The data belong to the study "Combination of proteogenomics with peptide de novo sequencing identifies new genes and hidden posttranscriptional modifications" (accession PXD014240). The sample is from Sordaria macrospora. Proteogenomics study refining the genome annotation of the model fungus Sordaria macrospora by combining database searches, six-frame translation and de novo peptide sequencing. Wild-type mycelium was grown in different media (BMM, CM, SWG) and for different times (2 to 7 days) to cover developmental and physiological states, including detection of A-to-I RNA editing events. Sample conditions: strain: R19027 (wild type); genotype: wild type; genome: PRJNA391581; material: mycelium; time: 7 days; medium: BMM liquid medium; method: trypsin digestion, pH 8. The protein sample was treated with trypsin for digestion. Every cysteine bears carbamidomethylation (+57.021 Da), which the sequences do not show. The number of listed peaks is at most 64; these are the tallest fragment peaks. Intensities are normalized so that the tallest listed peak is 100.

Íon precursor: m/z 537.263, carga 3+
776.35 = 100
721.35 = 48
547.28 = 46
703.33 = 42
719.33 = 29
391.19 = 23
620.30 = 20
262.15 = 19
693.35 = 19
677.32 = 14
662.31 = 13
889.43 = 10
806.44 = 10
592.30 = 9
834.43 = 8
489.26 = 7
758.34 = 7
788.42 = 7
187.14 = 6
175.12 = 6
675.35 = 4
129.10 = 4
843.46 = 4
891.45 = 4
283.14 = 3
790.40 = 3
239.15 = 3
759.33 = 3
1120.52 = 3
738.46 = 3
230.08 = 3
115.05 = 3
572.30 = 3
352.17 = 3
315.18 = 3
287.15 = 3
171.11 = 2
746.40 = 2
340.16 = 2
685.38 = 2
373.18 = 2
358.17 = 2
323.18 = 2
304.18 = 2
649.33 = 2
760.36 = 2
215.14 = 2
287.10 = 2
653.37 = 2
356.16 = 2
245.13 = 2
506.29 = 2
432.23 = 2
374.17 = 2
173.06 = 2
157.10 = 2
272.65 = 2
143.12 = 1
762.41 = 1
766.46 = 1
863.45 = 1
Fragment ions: 115.05 [internal GG]; 129.10 [internal GV-CO]; 143.12 [internal LG-CO]; 157.10 [internal GV]; 171.11 [internal LG]; 173.06 [internal GD]; 175.12 [y1]; 187.14 [internal TL-CO]; 215.14 [internal TL]; 230.08 [internal GGD]; 245.13 [y2-NH3]; 262.15 [y2]; 287.10 [internal GGDG]; 287.15 [b2-NH3]; 304.18 [b2]; 352.17 [b7-H2O++]; 373.18 [y3-H2O]; 374.17 [y3-NH3]; 391.19 [y3]; 432.23 [b4]; 489.26 [b5]; 547.28 [y5]; 592.30 [a6]; 620.30 [b6]; 662.31 [y6]; 693.35 [a7]; 703.33 [b7-H2O]; 719.33 [y7]; 721.35 [b7]; 758.34 [y8-H2O]; 759.33 [y8-NH3]; 776.35 [y8]; 806.44 [a8]; 834.43 [b8]; 863.45 [a9]; 889.43 [y9]; 891.45 [b9]; 1120.52 [b12]
Shortlist:
  FRGAGMTLGGDGVESR - firm, 99%
Intensity explained: 87%
Cleavages seen: 13 of 15
Protein: UBX domain-containing protein 1 (SMACR_03176, A0A8S8ZYP6)
Taxon: Sordaria macrospora
Observed mass: 1608.767 Da
Order taken from the database: F1-R2, G3-A4